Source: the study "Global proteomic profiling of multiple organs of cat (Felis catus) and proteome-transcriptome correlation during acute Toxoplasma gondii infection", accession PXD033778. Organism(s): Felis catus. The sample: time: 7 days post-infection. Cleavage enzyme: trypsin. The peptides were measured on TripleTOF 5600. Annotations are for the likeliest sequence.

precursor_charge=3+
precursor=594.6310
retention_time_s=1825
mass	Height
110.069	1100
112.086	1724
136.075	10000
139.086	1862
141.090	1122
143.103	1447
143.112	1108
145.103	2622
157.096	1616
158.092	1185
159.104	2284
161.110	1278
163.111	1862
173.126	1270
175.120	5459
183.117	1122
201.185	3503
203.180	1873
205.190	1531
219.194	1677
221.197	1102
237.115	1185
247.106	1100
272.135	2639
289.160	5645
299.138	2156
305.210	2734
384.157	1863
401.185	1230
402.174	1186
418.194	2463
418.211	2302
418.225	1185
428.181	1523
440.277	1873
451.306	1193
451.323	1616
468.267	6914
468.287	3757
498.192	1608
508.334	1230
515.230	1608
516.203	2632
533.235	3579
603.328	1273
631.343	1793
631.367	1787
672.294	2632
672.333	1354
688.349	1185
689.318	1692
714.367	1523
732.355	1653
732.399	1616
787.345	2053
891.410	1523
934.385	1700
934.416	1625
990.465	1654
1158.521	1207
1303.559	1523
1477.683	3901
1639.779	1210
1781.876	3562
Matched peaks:
mz,ion
175.120,y1+ +R
289.160,y2+ +N
418.211,y3+ +E
533.235,y4+ +D
468.267,b1+ +[+304.2054]-Y
631.343,b2+ +Y
732.399,b3+ +T
158.092,y1-NH3+
272.135,y2-NH3+
401.185,y3-NH3+
515.230,y4-H2O+
516.203,y4-NH3+
672.294,y5-NH3+
787.345,y6-NH3+
934.416,y7-NH3+
714.367,b3-H2O+
440.277,a1+
1781.876,precursor+
112.086,imm. R-NH3
136.075,imm. Y
Putative peptide: [+304.2054]-YYTVFDRDENR, 0.99
Mods: an iTRAQ 8-plex tag on the N-terminus; Molecular formula: C72[13C]7H116N21[15N]O25; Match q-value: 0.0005; Organism: Felis catus; Precursor neutral mass: 1780.871 Da